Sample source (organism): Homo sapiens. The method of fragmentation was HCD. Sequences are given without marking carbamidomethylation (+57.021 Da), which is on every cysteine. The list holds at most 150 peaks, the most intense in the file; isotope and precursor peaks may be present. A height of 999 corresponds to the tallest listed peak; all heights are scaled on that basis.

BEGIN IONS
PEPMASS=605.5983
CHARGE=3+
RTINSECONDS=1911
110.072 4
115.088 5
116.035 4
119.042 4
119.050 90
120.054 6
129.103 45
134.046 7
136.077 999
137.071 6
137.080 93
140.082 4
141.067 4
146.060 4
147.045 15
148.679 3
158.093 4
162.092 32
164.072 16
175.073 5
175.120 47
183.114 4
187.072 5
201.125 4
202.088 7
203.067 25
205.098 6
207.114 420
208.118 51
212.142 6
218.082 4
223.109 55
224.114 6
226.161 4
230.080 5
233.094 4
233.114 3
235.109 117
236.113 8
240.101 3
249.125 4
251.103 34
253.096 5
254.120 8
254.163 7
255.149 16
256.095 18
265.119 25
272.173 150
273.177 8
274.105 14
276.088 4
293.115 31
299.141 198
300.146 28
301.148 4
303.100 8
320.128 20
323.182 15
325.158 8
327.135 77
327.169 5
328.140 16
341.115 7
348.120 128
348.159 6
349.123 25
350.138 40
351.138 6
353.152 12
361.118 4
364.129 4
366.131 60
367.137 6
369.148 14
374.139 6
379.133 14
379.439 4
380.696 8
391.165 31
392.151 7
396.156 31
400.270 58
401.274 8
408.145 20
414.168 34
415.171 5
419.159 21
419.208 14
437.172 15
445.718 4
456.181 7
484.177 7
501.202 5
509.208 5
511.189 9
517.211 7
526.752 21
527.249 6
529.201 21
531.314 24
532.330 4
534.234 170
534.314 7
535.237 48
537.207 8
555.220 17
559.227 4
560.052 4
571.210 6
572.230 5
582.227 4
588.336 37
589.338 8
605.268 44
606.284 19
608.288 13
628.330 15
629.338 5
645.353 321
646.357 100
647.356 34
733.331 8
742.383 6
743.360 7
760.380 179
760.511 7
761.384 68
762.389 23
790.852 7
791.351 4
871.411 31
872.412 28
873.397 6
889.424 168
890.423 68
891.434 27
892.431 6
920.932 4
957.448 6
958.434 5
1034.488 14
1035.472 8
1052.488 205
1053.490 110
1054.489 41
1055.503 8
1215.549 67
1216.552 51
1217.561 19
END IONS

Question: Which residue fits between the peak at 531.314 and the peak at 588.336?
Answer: The two peaks differ by 57.022; this matches glycine (G), residue mass 57.021.

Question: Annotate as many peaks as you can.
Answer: 136.077 Imm-Y; 207.114 a(2); 645.353 y(6); 1052.488 y(9); 299.141 int. YY-CO; 760.380 y(7); 889.424 y(8); 272.173 y(2); 348.120 int. DSY-H2O; 235.109 b(2); 1053.490 y(9) M+1; 646.357 y(6) M+1; 137.080 Imm-Y M+1; 327.135 int. YY; 761.384 y(7) M+1; 890.423 y(8) M+1; 1215.549 y(10); 366.131 int. DSY; 400.270 y(3); 223.109 int. SY-CO; 1216.552 y(10) M+1; 208.118 a(2) M+1; 175.120 y(1); 1054.489 y(9) M+2; 350.138 b(3); 588.336 y(5); 647.356 y(6) M+2; 414.168 int. SYY; 251.103 int. SY; 293.115 int. YE; 871.411 y(8)-H2O; 396.156 int. SYY-H2O; 300.146 int. YY-CO M+1; 872.412 y(8)-H2O M+1; 891.434 y(8) M+2; 203.067 int. DS; 265.119 int. YE-CO; 349.123 int. DSY-H2O M+1; 531.314 y(4); 762.389 y(7) M+2; 419.159 b(4)-H2O; 526.752 y(9)++; 408.145 int. YED; 1217.561 y(10) M+2; 256.095 int. ADS-H2O; 255.149 y(2)-NH3; 328.140 int. YY M+1; 323.182 y(6)++; 437.172 b(4); 628.330 y(6)-NH3; 274.105 int. ADS; 1034.488 y(9)-H2O; 608.288 y(10)++; 589.338 y(5) M+1; 401.274 y(3) M+1; 273.177 y(2) M+1; 1035.472 y(9)-NH3; 380.696 y(7)++; 236.113 b(2) M+1; 733.331 y(12)++; 254.163 y(2)-H2O; 790.852 y(13)++; 456.181 int. YYE; 743.360 y(7)-NH3; 351.138 b(3) M+1; 571.210 int. YYED; 224.114 int. SY-CO M+1; 367.137 int. DSY M+1; 892.431 y(8) M+3; 742.383 y(7)-H2O; 527.249 y(9)++ M+1; 175.073 int. DS-CO; 629.338 y(6)-NH3 M+1; 415.171 int. SYY M+1; 187.072 int. AD; 230.080 int. DGG; 791.351 y(13)++ M+1; 233.094 int. SY-H2O; 582.227 b(5)-H2O; 158.093 y(1)-NH3; 361.118 int. DGGM; 301.148 int. YY-CO M+2

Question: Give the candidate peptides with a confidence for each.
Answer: YADSYYYEDGGMKPR, 99%

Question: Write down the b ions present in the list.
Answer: b2, b3 and b4.